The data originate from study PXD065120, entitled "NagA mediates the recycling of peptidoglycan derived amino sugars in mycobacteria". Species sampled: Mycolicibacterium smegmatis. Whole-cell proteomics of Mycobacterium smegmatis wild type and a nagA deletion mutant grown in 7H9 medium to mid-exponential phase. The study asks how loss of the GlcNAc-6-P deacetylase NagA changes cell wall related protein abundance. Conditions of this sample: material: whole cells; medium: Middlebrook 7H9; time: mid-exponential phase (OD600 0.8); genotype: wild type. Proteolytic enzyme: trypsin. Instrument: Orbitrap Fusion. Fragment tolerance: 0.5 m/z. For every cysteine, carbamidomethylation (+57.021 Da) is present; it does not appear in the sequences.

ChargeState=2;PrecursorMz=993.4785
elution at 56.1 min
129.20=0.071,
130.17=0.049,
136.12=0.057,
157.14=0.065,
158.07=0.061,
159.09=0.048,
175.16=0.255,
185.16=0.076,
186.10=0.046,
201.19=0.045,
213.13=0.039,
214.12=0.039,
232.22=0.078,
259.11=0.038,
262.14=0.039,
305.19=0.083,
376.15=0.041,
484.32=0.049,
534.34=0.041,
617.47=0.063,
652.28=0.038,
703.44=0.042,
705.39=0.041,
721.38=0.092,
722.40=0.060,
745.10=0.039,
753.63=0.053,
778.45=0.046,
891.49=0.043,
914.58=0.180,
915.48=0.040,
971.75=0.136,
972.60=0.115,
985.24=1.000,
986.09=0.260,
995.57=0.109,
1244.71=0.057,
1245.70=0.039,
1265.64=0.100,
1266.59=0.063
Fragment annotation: 175.16 [y1 +R], 652.28 [y6], 1265.64 [y12], 721.38 [b6], 778.45 [b7 +G], 891.49 [b8 +I], 157.14 [y1-H2O], 305.19 [y2-NH3], 376.15 [y3-NH3], 534.34 [y5-NH3], 703.44 [b6-H2O], 129.20 [a1], 1266.59 [y12 isotope]
Rank 1: RFCGAEGIENVTTASAFR
Reliability: strong, 90%
Mods: only the fixed ones; Monoisotopic mass: 1984.9425 Da; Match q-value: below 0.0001; Precursor neutral mass: 1984.942 Da; Order not fixed by the main ion series: R1-E6, E9-T12, T13-F17